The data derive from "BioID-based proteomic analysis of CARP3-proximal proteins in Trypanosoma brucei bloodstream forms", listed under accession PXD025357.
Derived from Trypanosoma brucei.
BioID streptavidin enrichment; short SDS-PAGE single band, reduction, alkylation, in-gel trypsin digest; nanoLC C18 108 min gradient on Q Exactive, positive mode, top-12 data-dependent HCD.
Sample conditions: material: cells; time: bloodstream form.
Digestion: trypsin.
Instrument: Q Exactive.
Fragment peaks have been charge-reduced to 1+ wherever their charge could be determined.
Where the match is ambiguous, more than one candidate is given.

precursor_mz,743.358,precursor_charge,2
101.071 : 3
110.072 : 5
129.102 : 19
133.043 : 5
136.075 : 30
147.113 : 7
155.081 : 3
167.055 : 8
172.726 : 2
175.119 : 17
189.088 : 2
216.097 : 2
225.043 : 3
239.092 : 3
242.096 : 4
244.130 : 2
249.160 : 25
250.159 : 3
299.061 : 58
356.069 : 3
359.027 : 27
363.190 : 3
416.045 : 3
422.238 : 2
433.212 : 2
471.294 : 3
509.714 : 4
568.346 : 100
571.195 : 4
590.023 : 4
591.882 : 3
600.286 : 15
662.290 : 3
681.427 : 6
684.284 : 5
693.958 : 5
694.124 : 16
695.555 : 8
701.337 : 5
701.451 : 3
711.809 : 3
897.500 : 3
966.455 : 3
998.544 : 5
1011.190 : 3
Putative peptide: EADGDTSEIPPQVK 90%
Modifications: none
Formula: C62H100N16O26
Monoisotopic mass: 1484.6995 Da
Share of listed intensity explained: 34%
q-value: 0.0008
Order not fixed by the main ion series: E1-D5, S7-E8, P11-V13
Marked peaks: {"147.113": "y1", "471.294": "y4", "568.346": "y5", "681.427": "y6", "897.500": "y8", "998.544": "y9", "129.102": "y1-H2O", "571.195": "b6-H2O", "422.238": "internal-PPQV", "101.071": "Imm-Q"}